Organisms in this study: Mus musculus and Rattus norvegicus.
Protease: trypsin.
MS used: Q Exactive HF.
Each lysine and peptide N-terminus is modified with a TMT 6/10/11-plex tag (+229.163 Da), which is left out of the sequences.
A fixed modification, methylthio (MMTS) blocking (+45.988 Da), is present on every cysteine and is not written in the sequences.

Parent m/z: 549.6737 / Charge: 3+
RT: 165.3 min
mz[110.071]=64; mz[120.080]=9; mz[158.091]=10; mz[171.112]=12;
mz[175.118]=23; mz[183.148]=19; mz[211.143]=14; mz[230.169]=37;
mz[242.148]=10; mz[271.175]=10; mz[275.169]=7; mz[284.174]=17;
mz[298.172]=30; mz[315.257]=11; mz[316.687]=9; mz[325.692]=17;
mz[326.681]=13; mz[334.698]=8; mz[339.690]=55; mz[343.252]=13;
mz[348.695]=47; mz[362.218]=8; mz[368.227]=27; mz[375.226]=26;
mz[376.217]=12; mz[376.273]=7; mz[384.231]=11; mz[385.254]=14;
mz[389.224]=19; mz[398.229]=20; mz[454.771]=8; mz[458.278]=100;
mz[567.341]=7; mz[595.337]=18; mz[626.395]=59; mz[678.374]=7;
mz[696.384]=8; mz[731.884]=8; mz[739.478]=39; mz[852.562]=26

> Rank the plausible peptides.
1. IDHTVLLGALPLR 0.99

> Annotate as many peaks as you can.
458.278 [b(2)] | 110.071 [H immonium] | 626.395 [y(6)] | 339.690 [b(4)-H2O 2+] | 348.695 [b(4) 2+] | 739.478 [y(7)] | 230.169 [tag ion] | 298.172 [b(3) 2+] | 368.227 [y(3)-NH3] | 852.562 [y(8)] | 175.118 [y(1)] | 398.229 [b(5) 2+] | 389.224 [b(5)-H2O 2+] | 183.148 [LP-CO internal] | 595.337 [b(3)] | 385.254 [y(3)] | 211.143 [LP internal] | 343.252 [b(1)] | 171.112 [LG internal] | 315.257 [a(1)] | 242.148 [LGA internal] | 271.175 [y(2)-NH3] | 158.091 [y(1)-NH3] | 454.771 [b(6) 2+] | 696.384 [b(4)] | 678.374 [b(4)-H2O] | 567.341 [a(3)]

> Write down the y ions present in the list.
y1, y3, y6, y7 and y8.